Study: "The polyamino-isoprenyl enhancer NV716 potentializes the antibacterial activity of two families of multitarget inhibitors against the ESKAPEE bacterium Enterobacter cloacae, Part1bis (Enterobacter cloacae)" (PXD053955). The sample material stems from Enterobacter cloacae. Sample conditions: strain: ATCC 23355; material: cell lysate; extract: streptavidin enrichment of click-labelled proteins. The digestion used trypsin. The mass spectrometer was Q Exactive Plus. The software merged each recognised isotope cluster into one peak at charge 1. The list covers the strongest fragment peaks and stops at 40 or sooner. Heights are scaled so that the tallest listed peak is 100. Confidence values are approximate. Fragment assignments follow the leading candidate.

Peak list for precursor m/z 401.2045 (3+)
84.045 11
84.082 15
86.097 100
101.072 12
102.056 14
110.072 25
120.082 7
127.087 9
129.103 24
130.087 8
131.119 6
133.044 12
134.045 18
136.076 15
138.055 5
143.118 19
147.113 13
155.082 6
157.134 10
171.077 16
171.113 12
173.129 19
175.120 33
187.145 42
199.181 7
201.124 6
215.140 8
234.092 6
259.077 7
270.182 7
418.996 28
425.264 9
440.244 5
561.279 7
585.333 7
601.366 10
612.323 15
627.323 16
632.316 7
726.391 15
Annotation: 175.120 y1; 425.264 y3; 627.323 y5; 726.391 y6; 215.140 b2; 187.145 a2; 173.129 int(TV-CO); 201.124 int(TV); 86.097 Imm-L/I; 110.072 Imm-H; 133.044 Imm-C(cam)
Assignment: TIC(+57.02)TVSDHIR
Est. probability: 0.99
Elemental formula: C49H84N16O17S
Observed mass: 1200.592 Da